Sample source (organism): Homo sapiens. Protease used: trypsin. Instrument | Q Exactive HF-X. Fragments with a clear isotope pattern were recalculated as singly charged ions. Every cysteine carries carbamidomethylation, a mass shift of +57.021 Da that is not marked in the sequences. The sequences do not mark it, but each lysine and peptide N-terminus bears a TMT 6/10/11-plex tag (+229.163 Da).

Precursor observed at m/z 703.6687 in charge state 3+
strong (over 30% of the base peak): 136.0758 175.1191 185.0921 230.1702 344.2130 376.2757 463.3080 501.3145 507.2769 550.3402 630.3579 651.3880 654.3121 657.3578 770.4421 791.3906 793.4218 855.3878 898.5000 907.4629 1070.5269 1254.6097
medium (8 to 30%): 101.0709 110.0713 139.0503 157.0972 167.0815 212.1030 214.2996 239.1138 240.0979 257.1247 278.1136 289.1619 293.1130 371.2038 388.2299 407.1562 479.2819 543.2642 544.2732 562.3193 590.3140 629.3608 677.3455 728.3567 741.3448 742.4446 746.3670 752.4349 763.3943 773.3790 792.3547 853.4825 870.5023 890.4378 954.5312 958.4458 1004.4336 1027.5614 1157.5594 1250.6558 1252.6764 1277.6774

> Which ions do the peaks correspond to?
175.1191 (y1 +R); 289.1619 (y2 +N); 388.2299 (y3 +V); 501.3145 (y4 +I); 630.3579 (y5 +E); 793.4218 (y6 +Y); 907.4629 (y7 +N); 1070.5269 (y8 +Y); 1157.5594 (y9 +S); 1254.6097 (y10 +P); 344.2130 (b1 +N); 507.2769 (b2 +Y); 654.3121 (b3 +M(ox)); 741.3448 (b4 +S); 855.3878 (b5 +N); 371.2038 (y3-NH3); 890.4378 (y7-NH3); 590.3140 (b3-CH4SO); 677.3455 (b4-CH4SO); 791.3906 (b5-CH4SO); 479.2819 (a2); 157.0972 (int. PS-CO); 167.0815 (int. PS-H2O); 185.0921 (int. PS); 212.1030 (int. NP); 278.1136 (int. YN); 293.1130 (int. YE); 407.1562 (int. NYE); 136.0758 (imm(Y)); 230.1702 (cleaved tag)

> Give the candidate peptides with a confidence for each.
1. NYM(ox)SNPSYNYEIVNR (firm)

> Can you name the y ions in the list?
y1, y2, y3, y4, y5, y6, y7, y8, y9 and y10.